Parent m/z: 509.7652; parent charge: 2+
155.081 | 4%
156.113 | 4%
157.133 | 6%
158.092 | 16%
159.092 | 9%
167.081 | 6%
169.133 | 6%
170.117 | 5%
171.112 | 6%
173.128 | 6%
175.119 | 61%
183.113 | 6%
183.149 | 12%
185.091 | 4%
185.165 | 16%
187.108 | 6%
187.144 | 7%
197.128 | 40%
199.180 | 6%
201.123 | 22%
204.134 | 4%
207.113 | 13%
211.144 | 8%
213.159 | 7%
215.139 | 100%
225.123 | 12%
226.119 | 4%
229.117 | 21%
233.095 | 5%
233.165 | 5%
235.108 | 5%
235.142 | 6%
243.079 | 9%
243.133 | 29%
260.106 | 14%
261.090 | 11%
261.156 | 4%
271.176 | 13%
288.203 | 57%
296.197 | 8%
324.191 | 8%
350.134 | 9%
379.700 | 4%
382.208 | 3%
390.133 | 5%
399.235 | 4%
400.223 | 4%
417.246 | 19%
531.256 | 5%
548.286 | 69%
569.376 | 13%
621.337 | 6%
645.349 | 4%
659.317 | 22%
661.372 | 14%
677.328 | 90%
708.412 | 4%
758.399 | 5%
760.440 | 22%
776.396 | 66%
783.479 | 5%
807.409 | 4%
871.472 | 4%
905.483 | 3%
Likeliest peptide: ELVEMEIR
Certainty: 0.65
Close rivals: ELVEMELR (0.30)
I/L variants: identical fragment masses.
Neutral mass: 1017.516 Da
Fragment assignments (first sequence):
175.119	y1
288.203	y2
417.246	y3
548.286	y4
677.328	y5
776.396	y6
243.133	b2
158.092	y1-NH3
271.176	y2-NH3
399.235	y3-H2O
400.223	y3-NH3
531.256	y4-NH3
659.317	y5-H2O
379.700	y6-H2O(2+)
871.472	y7-H2O
225.123	b2-H2O
324.191	b3-H2O
215.139	a2
185.165	int. LV-CO
201.123	int. VE-CO
213.159	int. LV
229.117	int. VE
233.095	int. EM-CO
243.079	int. EM-H2O
261.090	int. EM
390.133	int. EME

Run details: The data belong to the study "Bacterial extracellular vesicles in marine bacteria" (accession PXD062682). Sample conditions: organism: marine metagenome; setting: surface seawater, about 6 m depth, South Pacific Ocean. Digested with trypsin. For these measurements the instrument was Q Exactive HF and fragmentation was done by HCD.